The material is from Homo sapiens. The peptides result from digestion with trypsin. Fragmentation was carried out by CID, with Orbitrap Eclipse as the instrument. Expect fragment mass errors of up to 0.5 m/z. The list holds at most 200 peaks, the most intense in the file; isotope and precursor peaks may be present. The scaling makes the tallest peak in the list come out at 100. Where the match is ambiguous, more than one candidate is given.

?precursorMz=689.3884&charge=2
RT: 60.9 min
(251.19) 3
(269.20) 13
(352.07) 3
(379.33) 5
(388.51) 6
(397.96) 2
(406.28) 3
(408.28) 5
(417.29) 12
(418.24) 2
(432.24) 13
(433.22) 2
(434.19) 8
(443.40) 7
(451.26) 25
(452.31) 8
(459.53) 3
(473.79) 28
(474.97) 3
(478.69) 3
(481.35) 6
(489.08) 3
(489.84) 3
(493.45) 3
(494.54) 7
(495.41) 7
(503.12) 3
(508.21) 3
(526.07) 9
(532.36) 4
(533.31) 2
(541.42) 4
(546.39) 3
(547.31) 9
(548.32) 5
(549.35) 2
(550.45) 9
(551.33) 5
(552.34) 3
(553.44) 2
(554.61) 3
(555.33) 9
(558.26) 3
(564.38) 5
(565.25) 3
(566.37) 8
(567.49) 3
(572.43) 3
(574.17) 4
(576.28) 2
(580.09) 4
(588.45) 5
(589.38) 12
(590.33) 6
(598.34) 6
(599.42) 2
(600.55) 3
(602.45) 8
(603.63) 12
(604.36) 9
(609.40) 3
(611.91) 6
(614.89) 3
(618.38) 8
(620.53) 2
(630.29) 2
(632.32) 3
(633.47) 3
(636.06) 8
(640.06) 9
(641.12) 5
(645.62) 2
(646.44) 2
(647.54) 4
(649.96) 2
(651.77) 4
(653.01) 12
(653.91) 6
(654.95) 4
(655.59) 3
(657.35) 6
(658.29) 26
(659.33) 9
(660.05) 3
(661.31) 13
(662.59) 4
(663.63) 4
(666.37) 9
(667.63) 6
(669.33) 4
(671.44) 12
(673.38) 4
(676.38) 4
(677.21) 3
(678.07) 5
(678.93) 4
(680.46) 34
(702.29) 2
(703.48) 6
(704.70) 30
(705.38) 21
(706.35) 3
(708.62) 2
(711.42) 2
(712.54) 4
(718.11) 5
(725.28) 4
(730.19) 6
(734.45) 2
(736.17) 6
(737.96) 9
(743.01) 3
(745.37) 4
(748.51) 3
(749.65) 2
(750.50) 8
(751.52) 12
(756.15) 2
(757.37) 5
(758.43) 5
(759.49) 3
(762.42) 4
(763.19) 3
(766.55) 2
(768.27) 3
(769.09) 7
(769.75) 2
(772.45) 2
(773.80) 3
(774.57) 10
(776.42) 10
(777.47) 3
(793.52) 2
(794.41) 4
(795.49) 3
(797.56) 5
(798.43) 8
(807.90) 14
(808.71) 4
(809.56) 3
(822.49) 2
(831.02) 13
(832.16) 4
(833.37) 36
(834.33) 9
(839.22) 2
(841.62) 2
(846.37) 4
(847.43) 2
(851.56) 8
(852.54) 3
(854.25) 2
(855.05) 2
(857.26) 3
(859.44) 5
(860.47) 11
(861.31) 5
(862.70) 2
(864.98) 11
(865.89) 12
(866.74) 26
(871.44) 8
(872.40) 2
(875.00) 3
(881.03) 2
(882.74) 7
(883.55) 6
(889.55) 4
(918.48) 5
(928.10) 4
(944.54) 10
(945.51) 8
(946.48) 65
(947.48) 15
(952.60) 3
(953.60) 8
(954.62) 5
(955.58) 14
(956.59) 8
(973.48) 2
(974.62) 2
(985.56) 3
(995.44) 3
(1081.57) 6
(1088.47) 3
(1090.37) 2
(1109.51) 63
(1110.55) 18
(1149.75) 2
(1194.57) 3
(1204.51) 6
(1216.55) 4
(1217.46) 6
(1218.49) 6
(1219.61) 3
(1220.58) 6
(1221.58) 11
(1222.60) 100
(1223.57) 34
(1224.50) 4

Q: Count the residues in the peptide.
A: 10 amino acid residues.

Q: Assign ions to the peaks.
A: y2+ 269.20, y3+ 432.24, y9+ 944.54, b1+ 434.19, b2+ 547.31, b3+ 604.36, b4+ 705.38, b5+ 776.42, b6+ 833.37, b7+ 946.48, b8+ 1109.51, b9+ 1222.60, a3+ 576.28, p-H2O++ 680.46, y3+ 13C 433.22, b4+ 13C 706.35, b5+ 13C 777.47, b6+ 13C 834.33, y9+ 13C 945.51, b7+ 13C 947.48, b8+ 13C 1110.55, b9+ 13C 1223.57

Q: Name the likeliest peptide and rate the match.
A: [TMTpro]-ELGTAGLYLH [almost certain, 99%]

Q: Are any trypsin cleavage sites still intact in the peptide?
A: No site was missed.

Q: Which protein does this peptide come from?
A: Isoform 3 of Microtubule-associated protein 4 (MAP4, P27816-3), residues 412 to 421.

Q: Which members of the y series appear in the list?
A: y2, y3 and y9.

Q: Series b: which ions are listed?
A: b1, b2, b3, b4, b5, b6, b7, b8 and b9.